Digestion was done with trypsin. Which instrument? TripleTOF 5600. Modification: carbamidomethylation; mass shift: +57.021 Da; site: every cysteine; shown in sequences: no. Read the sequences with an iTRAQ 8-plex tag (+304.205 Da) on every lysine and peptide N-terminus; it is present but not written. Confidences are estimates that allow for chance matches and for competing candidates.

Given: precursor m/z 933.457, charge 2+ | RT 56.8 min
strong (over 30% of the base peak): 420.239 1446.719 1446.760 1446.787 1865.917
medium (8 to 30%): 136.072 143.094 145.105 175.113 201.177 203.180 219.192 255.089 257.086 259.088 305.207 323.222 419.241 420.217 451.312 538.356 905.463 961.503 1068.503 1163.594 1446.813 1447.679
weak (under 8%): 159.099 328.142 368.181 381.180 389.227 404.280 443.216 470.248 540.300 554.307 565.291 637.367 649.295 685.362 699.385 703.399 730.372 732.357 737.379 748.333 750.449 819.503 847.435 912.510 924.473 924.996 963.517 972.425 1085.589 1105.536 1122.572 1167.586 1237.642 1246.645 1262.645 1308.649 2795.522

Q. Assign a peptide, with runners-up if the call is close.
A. DPSVSDYVVMFFR
Match confidence: high, 99%

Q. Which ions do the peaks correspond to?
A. 420.239 b1+, 703.399 b4+, 905.463 b6+, 924.473 precursor-H2O++, 961.503 y7+, 1068.503 b7+, 1167.586 b8+, 1262.645 y10+, 1446.719 y12+

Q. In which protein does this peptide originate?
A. Ubiquitin thioesterase (Ahy_A10g050997, A0A445BB38), residues 170 to 182; it is shared, with other genes numbering 1.

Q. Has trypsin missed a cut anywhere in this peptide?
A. Missed cleavages: none.

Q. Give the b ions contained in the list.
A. b1, b4, b6, b7 and b8.